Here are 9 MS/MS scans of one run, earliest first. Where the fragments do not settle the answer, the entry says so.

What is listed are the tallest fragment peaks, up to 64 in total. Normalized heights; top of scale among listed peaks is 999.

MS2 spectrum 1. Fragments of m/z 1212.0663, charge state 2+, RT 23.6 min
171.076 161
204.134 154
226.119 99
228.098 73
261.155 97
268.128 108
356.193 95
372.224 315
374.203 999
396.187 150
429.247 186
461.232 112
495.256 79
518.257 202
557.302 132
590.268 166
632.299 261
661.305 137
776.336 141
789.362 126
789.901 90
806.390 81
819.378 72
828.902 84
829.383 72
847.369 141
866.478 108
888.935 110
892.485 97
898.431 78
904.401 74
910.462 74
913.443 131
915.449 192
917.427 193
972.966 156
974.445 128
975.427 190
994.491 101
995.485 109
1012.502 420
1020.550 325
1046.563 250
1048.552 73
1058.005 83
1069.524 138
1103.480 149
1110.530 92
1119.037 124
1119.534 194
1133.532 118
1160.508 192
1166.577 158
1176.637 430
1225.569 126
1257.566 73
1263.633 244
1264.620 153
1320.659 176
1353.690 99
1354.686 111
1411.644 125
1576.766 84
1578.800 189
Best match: GEP(ox)GPQGHAGAQGPPGPP(ox)GINGSP(ox)GGK (0.70)
Precursor neutral mass: 2422.118 Da
Peak labels: {"374.203": "y4", "1012.502": "y11", "632.299": "y7", "1263.633": "y14", "518.257": "y6", "1119.534": "y25++ 13C", "915.449": "y10", "1160.508": "b13", "975.427": "b11", "1320.659": "y15", "590.268": "internal P(ox)GPQGH", "171.076": "internal P(ox)G", "1166.577": "y13", "204.134": "y2", "396.187": "internal P(ox)GPQ", "1103.480": "b12", "776.336": "b8", "847.369": "b9", "1069.524": "y12", "1411.644": "b16", "1119.037": "y25++", "461.232": "y5", "995.485": "y11-NH3", "268.128": "internal P(ox)GP", "994.491": "y11-H2O", "226.119": "internal PQ", "261.155": "y3", "356.193": "y4-H2O", "1110.530": "y25-NH3++", "1576.766": "y18", "495.256": "internal PP(ox)GIN", "898.431": "y10-NH3", "228.098": "internal P(ox)GG", "1257.566": "b14", "819.378": "a9"}

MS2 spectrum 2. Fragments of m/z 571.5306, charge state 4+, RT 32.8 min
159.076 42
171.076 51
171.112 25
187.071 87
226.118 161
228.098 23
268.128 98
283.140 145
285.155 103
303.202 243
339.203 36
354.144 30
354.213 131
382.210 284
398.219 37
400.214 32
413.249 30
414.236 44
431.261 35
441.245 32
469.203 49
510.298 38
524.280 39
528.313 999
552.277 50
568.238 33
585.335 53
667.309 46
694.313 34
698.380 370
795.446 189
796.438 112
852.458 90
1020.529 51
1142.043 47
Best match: GEGGPP(ox)GVAGPP(ox)GGSGPAGPP(ox)GPQGVK (0.35)
Precursor neutral mass: 2282.093 Da
Peak labels: {"528.313": "y5", "698.380": "y7", "382.210": "internal PQGV", "303.202": "y3", "795.446": "y8", "226.118": "internal PQ", "283.140": "internal GPQ", "285.155": "internal QGV", "268.128": "internal GPP(ox)", "852.458": "y9", "187.071": "b2", "585.335": "y6", "171.076": "internal P(ox)G", "1020.529": "y11", "552.277": "internal P(ox)GPQGV", "469.203": "internal PP(ox)GGSG", "667.309": "b8", "414.236": "y4-NH3", "159.076": "a2", "398.219": "y8++", "431.261": "y4", "568.238": "b7", "413.249": "y4-H2O", "171.112": "internal VA", "228.098": "internal P(ox)GG"}

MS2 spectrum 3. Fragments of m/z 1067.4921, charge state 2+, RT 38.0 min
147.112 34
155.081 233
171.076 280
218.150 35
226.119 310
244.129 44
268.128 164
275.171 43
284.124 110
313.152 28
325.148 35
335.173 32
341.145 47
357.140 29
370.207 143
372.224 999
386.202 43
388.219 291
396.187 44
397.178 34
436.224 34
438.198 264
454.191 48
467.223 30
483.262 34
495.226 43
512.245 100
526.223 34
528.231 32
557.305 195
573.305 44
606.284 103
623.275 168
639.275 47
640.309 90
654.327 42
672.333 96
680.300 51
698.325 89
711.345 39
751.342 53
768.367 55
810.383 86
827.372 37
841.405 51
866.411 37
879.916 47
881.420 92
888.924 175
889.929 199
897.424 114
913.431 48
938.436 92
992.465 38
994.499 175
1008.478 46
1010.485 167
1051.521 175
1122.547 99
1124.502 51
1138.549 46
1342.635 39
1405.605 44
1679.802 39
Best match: GEPGP(ox)P(ox)GPAGFAGPP(ox)GADGQPGAK (0.35) or GEPGPP(ox)GP(ox)AGFAGPP(ox)GADGQPGAK (0.35)
Localization is not certain.
Precursor neutral mass: 2132.970 Da
Peak labels, taking the likeliest candidate: {"372.224": "y4", "226.119": "internal GPA", "438.198": "internal PGP(ox)P(ox)G", "557.305": "y6", "1010.485": "y11", "268.128": "internal PGP(ox)", "897.424": "y20++", "284.124": "b3", "672.333": "y7", "1124.502": "b13", "454.191": "b5", "913.431": "y10", "341.145": "b4", "1138.549": "y13", "396.187": "internal P(ox)GPAG", "275.171": "y3", "1342.635": "y15", "325.148": "internal GPP(ox)G", "218.150": "y2", "147.112": "y1", "357.140": "internal P(ox)GAD", "313.152": "a4"}

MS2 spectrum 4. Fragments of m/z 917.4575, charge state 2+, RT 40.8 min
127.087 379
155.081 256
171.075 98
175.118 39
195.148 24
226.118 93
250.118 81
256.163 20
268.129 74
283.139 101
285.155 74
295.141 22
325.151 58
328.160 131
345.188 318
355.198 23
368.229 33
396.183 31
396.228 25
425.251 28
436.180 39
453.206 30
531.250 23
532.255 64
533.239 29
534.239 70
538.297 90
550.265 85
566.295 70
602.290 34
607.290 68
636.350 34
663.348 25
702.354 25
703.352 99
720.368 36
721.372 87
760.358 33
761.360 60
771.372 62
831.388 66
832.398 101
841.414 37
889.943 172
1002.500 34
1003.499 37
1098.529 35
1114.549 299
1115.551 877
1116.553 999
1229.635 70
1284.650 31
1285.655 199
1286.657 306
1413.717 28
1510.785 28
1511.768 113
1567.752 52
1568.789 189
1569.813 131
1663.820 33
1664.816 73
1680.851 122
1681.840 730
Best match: GPP(ox)GPQGLP(ox)GLAGTAGEP(ox)GR (0.70) or GP(ox)PGPQGLP(ox)GLAGTAGEP(ox)GR (0.05)
Localization is not certain.
Precursor neutral mass: 1832.900 Da
Peak labels, taking the likeliest candidate: {"127.087": "a2", "345.188": "y3", "1286.657": "b15-H2O 13C", "1114.549": "y12", "155.081": "b2", "1285.655": "b15-H2O", "328.160": "y3-NH3", "283.139": "internal GPQ", "550.265": "b6", "250.118": "b3-H2O", "268.129": "b3", "566.295": "internal P(ox)GPQGL", "607.290": "b7", "831.388": "y9", "532.255": "b6-H2O", "325.151": "b4", "175.118": "y1", "720.368": "b8", "602.290": "y6", "760.358": "y8", "1284.650": "y14", "453.206": "internal P(ox)GPQG", "533.239": "b6-NH3", "702.354": "b8-H2O", "531.250": "y5", "355.198": "internal P(ox)GLA"}

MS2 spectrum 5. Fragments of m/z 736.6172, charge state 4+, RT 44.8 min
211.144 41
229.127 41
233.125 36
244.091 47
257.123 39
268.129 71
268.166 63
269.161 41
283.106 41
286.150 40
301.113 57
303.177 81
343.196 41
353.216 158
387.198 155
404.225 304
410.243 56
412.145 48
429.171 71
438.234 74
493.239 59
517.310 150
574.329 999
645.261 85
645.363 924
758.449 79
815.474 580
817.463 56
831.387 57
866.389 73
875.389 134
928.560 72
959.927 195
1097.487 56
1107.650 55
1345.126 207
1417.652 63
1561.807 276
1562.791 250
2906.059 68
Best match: GDAGQP(ox)GEKGSPGAQGPP(ox)GAP(ox)GPLGIAGITGAR (0.10) or GDAGQPGEKGSP(ox)GAQGPP(ox)GAP(ox)GPLGIAGITGAR (0.10)
Localization is not certain.
Precursor neutral mass: 2942.440 Da
Peak labels, taking the likeliest candidate: {"574.329": "y6", "645.363": "y7", "815.474": "y9", "404.225": "y4", "959.927": "b22++", "387.198": "y4-NH3", "517.310": "y5", "303.177": "y3", "758.449": "y8", "438.234": "internal P(ox)GPLG", "866.389": "b20-NH3++", "928.560": "y10", "429.171": "b5", "268.129": "internal GPP(ox)", "268.166": "internal GPL", "301.113": "b4", "1097.487": "b12", "412.145": "b5-NH3", "244.091": "b3", "229.127": "y2-NH3", "283.106": "b4-H2O", "343.196": "internal AGIT", "211.144": "internal PL", "286.150": "y3-NH3", "257.123": "internal AGQ"}

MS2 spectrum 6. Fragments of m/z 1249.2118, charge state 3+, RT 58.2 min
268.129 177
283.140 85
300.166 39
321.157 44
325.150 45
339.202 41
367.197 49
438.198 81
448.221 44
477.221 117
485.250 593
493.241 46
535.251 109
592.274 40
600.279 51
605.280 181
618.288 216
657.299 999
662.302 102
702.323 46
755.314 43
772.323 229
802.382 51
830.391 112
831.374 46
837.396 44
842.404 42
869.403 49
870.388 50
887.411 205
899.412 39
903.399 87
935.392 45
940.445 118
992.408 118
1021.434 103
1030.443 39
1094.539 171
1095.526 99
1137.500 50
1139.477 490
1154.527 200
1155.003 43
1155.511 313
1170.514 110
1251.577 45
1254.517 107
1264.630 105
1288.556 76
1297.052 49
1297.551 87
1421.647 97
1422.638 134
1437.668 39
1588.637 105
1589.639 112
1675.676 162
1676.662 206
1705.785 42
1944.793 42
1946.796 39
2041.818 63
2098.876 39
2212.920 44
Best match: GPQGHQGPAGPP(ox)GP(ox)P(ox)GP(ox)PGPP(ox)GVSGGGYDFGYDGDFYR (0.20) or GPQGHQGPAGPP(ox)GP(ox)PGP(ox)P(ox)GPP(ox)GVSGGGYDFGYDGDFYR (0.15) or GPQGHQGPAGP(ox)P(ox)GPP(ox)GP(ox)PGPP(ox)GVSGGGYDFGYDGDFYR (0.10) or GPQGHQGPAGP(ox)P(ox)GP(ox)PGPP(ox)GPP(ox)GVSGGGYDFGYDGDFYR (0.10)
Localization is not certain.
Precursor neutral mass: 3744.614 Da
Peak labels, taking the likeliest candidate: {"657.299": "y5", "485.250": "y3", "1139.477": "y9", "772.323": "y6", "887.411": "b10", "1154.527": "b13", "605.280": "b6", "268.129": "internal GPP(ox)", "1675.676": "y15", "992.408": "y8", "477.221": "b5", "830.391": "b9", "1589.639": "y14 13C", "535.251": "internal P(ox)GP(ox)PGP", "1254.517": "y10", "1588.637": "y14", "1021.434": "y19++", "662.302": "b7", "283.140": "b3", "438.198": "internal P(ox)GP(ox)PG", "600.279": "y4", "1137.500": "b13-NH3", "870.388": "b10-NH3", "367.197": "internal PP(ox)GV", "869.403": "b10-H2O", "493.241": "internal PAGPP(ox)G", "325.150": "internal GPP(ox)G", "935.392": "y7", "321.157": "y2-NH3", "1155.003": "y22++", "1944.793": "y18", "1437.668": "b16", "2098.876": "y20"}

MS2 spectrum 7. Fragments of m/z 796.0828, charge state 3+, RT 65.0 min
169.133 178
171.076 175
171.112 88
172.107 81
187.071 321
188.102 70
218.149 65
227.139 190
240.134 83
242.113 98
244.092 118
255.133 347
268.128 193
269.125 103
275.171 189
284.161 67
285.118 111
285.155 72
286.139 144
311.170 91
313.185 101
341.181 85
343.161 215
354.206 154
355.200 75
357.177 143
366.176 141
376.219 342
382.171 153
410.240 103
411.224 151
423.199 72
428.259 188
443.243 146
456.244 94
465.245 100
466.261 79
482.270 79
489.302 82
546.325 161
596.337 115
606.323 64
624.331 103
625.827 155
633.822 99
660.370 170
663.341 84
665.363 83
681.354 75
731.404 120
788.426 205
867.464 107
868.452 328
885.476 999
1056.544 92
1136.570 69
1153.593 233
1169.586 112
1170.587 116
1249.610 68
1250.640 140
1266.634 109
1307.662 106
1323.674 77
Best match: GEVGLP(ox)GLSGPVGPPGNPGANGLTGAK (0.65) or GEVGLPGLSGPVGPP(ox)GNPGANGLTGAK (0.05)
Localization is not certain.
Precursor neutral mass: 2385.227 Da
Peak labels, taking the likeliest candidate: {"885.476": "y10", "376.219": "y4", "868.452": "y10-NH3", "187.071": "b2", "1153.593": "y13", "343.161": "b4", "788.426": "y9", "268.128": "b3-H2O", "227.139": "internal LP(ox)", "275.171": "y3", "171.076": "internal P(ox)G", "660.370": "y7", "546.325": "y6", "625.827": "y14++", "443.243": "y10++", "286.139": "b3", "366.176": "internal PPGN", "1250.640": "y14", "731.404": "y8", "867.464": "y10-H2O", "1307.662": "y15", "269.125": "internal PGN", "242.113": "internal SGP", "456.244": "b5", "1056.544": "y12", "311.170": "internal GPVG", "171.112": "internal GL", "341.181": "internal GLP(ox)G", "489.302": "y5", "285.155": "internal NGL", "423.199": "internal PGNPG", "1136.570": "y13-NH3", "284.161": "internal GLP(ox)", "218.149": "y2"}

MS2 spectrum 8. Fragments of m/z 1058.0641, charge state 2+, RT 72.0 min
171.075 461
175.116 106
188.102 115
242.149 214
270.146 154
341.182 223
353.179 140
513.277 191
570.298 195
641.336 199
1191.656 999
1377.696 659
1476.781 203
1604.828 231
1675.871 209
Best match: GLP(ox)GVAGAVGEP(ox)GPLGIAGPP(ox)GAR (0.35)
Precursor neutral mass: 2114.114 Da
Peak labels: {"1191.656": "y13", "1377.696": "y15", "171.075": "internal P(ox)G", "1604.828": "y18", "341.182": "b4", "242.149": "internal GIA", "1675.871": "y19", "1476.781": "y16", "641.336": "y7", "570.298": "y6", "513.277": "y5", "270.146": "internal P(ox)GV", "175.116": "y1"}

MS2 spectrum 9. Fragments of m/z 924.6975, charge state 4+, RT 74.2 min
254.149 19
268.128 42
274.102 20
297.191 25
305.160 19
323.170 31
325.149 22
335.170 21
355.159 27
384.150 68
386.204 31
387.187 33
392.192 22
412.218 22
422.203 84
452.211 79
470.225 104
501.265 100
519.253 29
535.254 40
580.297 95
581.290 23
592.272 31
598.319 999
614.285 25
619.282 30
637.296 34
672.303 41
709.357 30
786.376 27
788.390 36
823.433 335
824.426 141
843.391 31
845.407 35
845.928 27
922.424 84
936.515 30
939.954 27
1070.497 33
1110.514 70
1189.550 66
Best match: TGDAGPVGPP(ox)GP(ox)PGP(ox)PGPPGPPSAGFDFSFLPQPPQEK (0.15) or TGDAGP(ox)VGPPGPP(ox)GP(ox)PGPPGPPSAGFDFSFLPQPPQEK (0.05) or TGDAGP(ox)VGPPGP(ox)PGPP(ox)GPPGPPSAGFDFSFLPQPPQEK (0.05) or TGDAGP(ox)VGPPGP(ox)PGPPGPP(ox)GPPSAGFDFSFLPQPPQEK (0.05)
Localization is not certain.
Precursor neutral mass: 3694.761 Da
Peak labels, taking the likeliest candidate: {"598.319": "y5", "823.433": "y7", "501.265": "y4", "922.424": "b11", "422.203": "internal PGP(ox)PG", "452.211": "internal PPQE", "384.150": "b5-H2O", "1189.550": "b14", "268.128": "internal GPP(ox)", "535.254": "internal PP(ox)GP(ox)PG", "845.407": "y15-H2O++", "637.296": "b8-H2O", "387.187": "y3-NH3", "323.170": "internal PQP", "386.204": "y3-H2O", "936.515": "y8", "709.357": "y6-NH3", "519.253": "internal PGP(ox)PGP", "355.159": "internal PQE", "581.290": "y5-NH3", "325.149": "internal GPP(ox)G", "412.218": "y7++", "274.102": "b3", "254.149": "internal GPV"}

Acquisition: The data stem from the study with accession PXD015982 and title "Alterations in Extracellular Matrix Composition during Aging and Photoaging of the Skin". The sample was sourced from Homo sapiens. Conditions of this sample: material: skin, forearm (sun-exposed); extract: insoluble ECM fraction (CNBr digest). The proteins were cleaved with trypsin. The mass spectrometer used for acquisition was LTQ Orbitrap Velos.